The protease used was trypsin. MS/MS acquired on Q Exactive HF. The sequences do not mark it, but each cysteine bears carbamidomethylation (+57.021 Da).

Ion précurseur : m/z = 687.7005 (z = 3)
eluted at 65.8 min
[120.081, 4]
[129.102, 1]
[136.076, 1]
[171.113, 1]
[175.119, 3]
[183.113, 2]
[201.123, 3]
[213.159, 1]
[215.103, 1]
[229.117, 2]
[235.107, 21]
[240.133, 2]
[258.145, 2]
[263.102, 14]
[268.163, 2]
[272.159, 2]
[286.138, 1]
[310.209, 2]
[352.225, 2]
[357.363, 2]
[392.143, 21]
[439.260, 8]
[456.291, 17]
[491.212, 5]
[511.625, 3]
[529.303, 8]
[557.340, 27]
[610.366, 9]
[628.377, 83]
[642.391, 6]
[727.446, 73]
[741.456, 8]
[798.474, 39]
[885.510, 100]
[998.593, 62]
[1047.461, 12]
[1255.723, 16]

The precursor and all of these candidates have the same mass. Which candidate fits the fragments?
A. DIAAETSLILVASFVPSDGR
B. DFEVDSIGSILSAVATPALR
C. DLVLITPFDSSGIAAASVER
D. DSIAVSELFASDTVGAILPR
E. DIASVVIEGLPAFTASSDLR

DFEVDSIGSILSAVATPALR (B).

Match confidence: 99%
Peak identities: imm(F) = 120.081; int IG = 171.113; y1 = 175.119; int SI-H2O = 183.113; int SI = 201.123; int VD = 215.103; int EV = 229.117; a2 = 235.107; int SIG-H2O = 240.133; int SIG = 258.145; b2 = 263.102; int LSA = 272.159; b3 = 392.143; y4-NH3 = 439.260; y4 = 456.291; b4 = 491.212; y5 = 557.340; y6-H2O = 610.366; y6 = 628.377; y7 = 727.446; y8 = 798.474; y9 = 885.510; y10 = 998.593; y13 = 1255.723